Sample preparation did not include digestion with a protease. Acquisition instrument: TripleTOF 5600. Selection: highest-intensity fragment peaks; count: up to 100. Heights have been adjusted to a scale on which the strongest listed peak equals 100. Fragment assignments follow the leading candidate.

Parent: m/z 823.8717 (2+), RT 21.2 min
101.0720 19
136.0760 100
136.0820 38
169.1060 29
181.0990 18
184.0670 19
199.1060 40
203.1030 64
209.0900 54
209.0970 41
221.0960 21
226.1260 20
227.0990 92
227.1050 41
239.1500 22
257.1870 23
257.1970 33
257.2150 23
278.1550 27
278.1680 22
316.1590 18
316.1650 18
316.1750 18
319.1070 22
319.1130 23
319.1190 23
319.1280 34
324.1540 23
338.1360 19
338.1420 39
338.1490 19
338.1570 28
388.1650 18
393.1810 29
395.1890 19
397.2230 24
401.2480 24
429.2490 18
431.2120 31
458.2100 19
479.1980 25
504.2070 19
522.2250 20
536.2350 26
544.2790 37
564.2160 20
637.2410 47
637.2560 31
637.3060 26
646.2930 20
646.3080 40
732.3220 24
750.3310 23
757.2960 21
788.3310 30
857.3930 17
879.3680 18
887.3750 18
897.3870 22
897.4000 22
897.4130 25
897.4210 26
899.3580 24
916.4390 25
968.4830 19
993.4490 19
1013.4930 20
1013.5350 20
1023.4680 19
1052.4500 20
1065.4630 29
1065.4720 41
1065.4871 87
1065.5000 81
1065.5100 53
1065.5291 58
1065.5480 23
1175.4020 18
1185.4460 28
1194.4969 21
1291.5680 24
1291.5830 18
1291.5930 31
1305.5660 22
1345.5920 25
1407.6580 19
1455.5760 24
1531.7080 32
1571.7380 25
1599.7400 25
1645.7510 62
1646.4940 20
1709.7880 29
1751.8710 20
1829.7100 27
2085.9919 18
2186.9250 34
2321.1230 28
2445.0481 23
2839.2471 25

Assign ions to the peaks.
278.16 y2 +KM | 393.18 y3 +D | 522.23 y4 +E | 637.26 y5 +D | 1065.49 y9 | 1291.58 y11 +PE | 646.29 y11^2+ | 227.11 b2 +EP | 750.33 b7 | 897.40 b8 +F | 504.21 y4-H2O | 637.31 y11-H2O^2+ | 209.09 b2-H2O | 338.14 b3-H2O | 564.22 b5-H2O | 732.32 b7-H2O | 879.37 b8-H2O | 199.11 a2

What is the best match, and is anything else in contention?
EPEPEPAFIDEDKM
Posterior probability: 99%
Other candidates: n/a

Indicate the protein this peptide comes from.
Signal transducing adapter molecule 1 (STAM, Q92783), residues 294 to 307.

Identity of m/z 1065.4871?
Peak at m/z 1065.4871, assigned y9: the last 9 residues (PAFIDEDKM), charge 1+.

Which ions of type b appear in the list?
b2, b7 and b8.